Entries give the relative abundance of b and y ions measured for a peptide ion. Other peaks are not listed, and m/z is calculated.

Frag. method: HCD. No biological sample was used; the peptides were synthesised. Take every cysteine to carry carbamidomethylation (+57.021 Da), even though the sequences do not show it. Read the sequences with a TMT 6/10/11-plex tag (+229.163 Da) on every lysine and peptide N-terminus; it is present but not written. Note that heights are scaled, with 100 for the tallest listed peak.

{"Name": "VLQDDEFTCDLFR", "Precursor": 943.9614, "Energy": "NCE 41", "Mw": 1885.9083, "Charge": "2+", "peak_mz": [175.119,322.187,329.239,435.271,442.323,550.298,570.381,685.408,710.329,800.435,811.377,929.478,958.445,1076.546,1087.488,1177.594,1202.515,1317.542,1445.600,1452.651,1558.684,1712.804], "RelativeIntensity": [75,15,93,100,40,10,17,28,7,49,7,47,20,12,30,3,22,7,4,8,11,2], "ann": ["y1","y2","b1","y3","b2","y4","b3","b4","y5","b5","y6","b6","y7","b7","y8","b8","y9","y10","y11","b10","y12","b12"]}

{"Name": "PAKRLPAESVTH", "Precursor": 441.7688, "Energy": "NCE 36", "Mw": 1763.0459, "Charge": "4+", "peak_mz": [156.077,257.124,304.545,370.682,378.263,398.260,441.283,443.225,456.313,470.294,503.317,512.855,536.999,572.267,596.900,643.305,661.421,704.937,719.422,740.357,754.472], "RelativeIntensity": [100,11,6,1,6,3,16,2,2,33,15,2,13,1,1,2,13,25,2,1,3], "ann": ["y1","y2","b4^3+","y7^2+","b3^2+","b2","b8^3+","y4","b4^2+","b9^3+","b10^3+","b5^2+","b11^3+","y5","b7^2+","y6","b8^2+","b9^2+","y11^2+","y7","b10^2+"]}

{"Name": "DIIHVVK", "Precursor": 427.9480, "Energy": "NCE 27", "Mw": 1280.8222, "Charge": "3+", "peak_mz": [287.710,345.197,354.716,356.239,376.276,404.250,412.781,453.784,458.281,469.323,475.344,571.365,574.413,708.424,711.471], "RelativeIntensity": [1,10,100,17,30,19,1,3,15,3,81,56,35,10,2], "ann": ["y3^2+","b1","b4^2+","y4^2+","y1","b5^2+","y5^2+","b6^2+","b2","y6^2+","y2","b3","y3","b4","y4"]}

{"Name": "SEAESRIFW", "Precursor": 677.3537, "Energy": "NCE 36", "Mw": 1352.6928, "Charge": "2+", "peak_mz": [205.097,317.202,352.166,445.232,446.245,454.735,501.775,517.282,575.309,621.351,646.325,708.383,733.357,837.425,908.462,1037.505], "RelativeIntensity": [42,25,38,98,55,2,18,49,26,5,100,60,22,5,23,9], "ann": ["y1","b1","y2","b6^2+","b2","y7^2+","b7^2+","b3","b8^2+","y4","b4","y5","b5","y6","y7","y8"]}

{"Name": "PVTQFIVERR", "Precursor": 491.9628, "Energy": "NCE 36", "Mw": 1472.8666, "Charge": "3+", "peak_mz": [166.114,175.119,230.635,280.169,327.223,331.220,336.711,410.245,426.291,460.263,474.275,524.799,527.339,559.331,574.333,650.385,655.398,672.415,802.466,819.484,915.550,947.542,1014.619,1048.590,1143.661,1147.658], "RelativeIntensity": [90,95,2,10,3,15,10,9,50,17,3,9,38,31,6,26,100,15,61,12,11,2,7,4,14,2], "ann": ["y2^2+","y1","y3^2+","y4^2+","b1","y2","y5^2+","y6^2+","b2","y3","y7^2+","y8^2+","b3","y4","y9^2+","b9^2+","b4","y5","b5","y6","b6","y7","b7","y8","b8","y9"]}